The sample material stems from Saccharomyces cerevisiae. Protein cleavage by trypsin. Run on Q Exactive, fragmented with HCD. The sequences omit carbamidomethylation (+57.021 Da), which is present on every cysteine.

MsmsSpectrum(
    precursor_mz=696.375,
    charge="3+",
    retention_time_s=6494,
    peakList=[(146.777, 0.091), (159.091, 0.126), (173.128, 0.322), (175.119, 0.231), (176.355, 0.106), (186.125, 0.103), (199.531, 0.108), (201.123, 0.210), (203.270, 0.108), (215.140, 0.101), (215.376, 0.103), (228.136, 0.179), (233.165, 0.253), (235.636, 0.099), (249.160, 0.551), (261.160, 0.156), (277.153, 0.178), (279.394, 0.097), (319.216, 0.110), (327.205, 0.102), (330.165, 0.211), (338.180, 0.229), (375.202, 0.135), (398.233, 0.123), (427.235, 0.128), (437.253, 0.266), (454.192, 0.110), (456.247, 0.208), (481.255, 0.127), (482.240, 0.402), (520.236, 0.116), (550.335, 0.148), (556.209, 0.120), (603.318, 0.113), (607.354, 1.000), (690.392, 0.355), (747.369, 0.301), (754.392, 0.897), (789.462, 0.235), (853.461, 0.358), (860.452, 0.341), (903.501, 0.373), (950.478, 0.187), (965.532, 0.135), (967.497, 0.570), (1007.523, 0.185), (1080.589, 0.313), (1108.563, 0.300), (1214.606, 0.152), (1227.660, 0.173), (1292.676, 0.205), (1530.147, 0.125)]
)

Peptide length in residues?
17 residues.

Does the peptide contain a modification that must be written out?
Yes. What should be reported: oxidation on M12.

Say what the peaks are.
mz,ion
175.119,y1
228.136,int(LN)
233.165,int(LF-CO)
249.160,a2
261.160,int(LF)
277.153,b2
327.205,int(LNV)
338.180,y2
375.202,int(NLF)
427.235,y7^2
437.253,y3
456.247,int(DLNL)
520.236,b4
550.335,y4
607.354,y5
690.392,y6-CH4SO
747.369,b6
754.392,y6
789.462,y7-CH4SO
853.461,y7
860.452,b7
903.501,y8-CH4SO
950.478,y8-NH3
967.497,y8
1007.523,b8
1080.589,y9
1227.660,y10

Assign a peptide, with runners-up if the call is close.
  LYQDLNLFLNVM[Oxidation]GLVYR | 99%

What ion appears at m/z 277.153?
Identity of m/z 277.153: b2 - the first 2 residues (LY), charge 1+.